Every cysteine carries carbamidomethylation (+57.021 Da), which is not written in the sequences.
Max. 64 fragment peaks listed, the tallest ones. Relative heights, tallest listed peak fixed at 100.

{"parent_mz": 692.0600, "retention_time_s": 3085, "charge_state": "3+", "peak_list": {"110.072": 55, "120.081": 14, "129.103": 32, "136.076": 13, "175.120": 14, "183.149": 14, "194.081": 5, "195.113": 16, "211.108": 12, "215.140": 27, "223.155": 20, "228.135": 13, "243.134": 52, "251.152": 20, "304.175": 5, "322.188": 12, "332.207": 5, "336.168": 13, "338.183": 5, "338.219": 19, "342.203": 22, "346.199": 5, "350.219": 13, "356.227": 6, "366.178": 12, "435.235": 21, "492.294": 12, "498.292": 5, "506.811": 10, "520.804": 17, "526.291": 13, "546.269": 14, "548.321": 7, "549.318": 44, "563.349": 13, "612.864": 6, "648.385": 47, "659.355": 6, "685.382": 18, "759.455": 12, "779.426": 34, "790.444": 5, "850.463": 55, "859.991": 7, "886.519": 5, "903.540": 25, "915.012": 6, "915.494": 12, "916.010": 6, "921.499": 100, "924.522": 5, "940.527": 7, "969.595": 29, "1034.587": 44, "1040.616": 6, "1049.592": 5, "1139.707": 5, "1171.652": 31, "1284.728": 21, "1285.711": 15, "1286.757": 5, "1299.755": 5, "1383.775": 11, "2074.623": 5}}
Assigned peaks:
* 175.120 = y1
* 322.188 = y2
* 492.294 = y4
* 549.318 = y5
* 648.385 = y6
* 779.426 = y7
* 850.463 = y8
* 921.499 = y9
* 1034.587 = y10
* 1171.652 = y11
* 1284.728 = y12
* 859.991 = y16 2+
* 356.227 = b3
* 346.199 = b6 2+
* 903.540 = b8
* 1040.616 = b9
* 520.804 = b9 2+
* 612.864 = b11 2+
* 304.175 = y2-H2O
* 915.012 = y17-H2O 2+
* 915.494 = y17-NH3 2+
* 338.219 = b3-H2O
* 886.519 = b8-NH3
* 223.155 = int. IH-CO
* 228.135 = int. VQ
* 251.152 = int. IH
* 336.168 = int. PTH
* 338.183 = int. THV
* 350.219 = int. HVI
* 435.235 = int. PTHV
* 548.321 = int. PTHVI
* 685.382 = int. PTHVIH
* 110.072 = Imm-H
* 120.081 = Imm-F
Candidate peptides:
- KVQPTHVIHLAAMVGGLFR, 0.90
Chemical formula: C95H156N28O22S; Theoretical neutral mass: 2073.1670 Da; Precursor mass error: -4.2 ppm; Protein's organism: Homo sapiens; Stretches of unproven order: K1-Q3, P4-H6, G16-L17

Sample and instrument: Taxon: Homo sapiens. Ion dissociation was performed by HCD.